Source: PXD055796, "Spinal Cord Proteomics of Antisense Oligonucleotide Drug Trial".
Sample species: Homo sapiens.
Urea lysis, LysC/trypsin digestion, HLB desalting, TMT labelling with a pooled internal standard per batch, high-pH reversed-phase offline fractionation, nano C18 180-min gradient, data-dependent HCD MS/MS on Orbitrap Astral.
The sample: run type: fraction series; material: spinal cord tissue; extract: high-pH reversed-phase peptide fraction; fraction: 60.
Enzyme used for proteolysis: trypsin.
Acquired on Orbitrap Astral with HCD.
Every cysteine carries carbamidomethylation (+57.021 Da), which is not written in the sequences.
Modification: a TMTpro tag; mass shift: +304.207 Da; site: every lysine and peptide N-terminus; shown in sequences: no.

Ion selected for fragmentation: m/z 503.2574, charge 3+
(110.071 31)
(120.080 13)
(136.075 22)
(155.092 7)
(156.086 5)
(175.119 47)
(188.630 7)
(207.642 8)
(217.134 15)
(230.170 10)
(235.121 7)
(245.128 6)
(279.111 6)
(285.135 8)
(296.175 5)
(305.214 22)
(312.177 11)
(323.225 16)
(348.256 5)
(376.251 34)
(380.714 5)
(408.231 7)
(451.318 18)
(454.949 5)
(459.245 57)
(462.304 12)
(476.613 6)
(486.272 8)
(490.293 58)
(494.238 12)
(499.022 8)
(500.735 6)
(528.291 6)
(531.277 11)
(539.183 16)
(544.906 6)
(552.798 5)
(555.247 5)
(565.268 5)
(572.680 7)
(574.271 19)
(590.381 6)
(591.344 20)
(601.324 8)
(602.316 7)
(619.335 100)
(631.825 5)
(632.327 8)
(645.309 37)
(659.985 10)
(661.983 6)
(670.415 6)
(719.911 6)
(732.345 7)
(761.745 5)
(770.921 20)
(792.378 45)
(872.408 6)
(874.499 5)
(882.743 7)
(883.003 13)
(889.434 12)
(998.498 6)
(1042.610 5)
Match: ANEPFADFHR
Chance of being right: 99%
Theoretical neutral mass: 1506.7540 Da; Error: -2.4 ppm; Share of listed intensity explained: 61%; Backbone bonds with an ion: 9 of 9; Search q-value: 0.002; Protein: Sortilin-related receptor (SORL1, Q92673); Residues: 407-416; Protein's organism: Homo sapiens; Order taken from the database: none
Ion assignments: H immonium at 110.07, F immonium at 120.08, y1 at 175.12, internal PF-CO at 217.13, internal PF at 245.13, internal FH at 285.14, tag ion at 305.21, y2 at 312.18, a1 at 348.26, b1 at 376.25, y3 at 459.25, b2 at 490.29, y8-H2O^2+ at 500.74, y4 at 574.27, a3 at 591.34, b3-H2O at 601.32, b3 at 619.34, y5 at 645.31, y6 at 792.38, y7-NH3 at 872.41, y7 at 889.43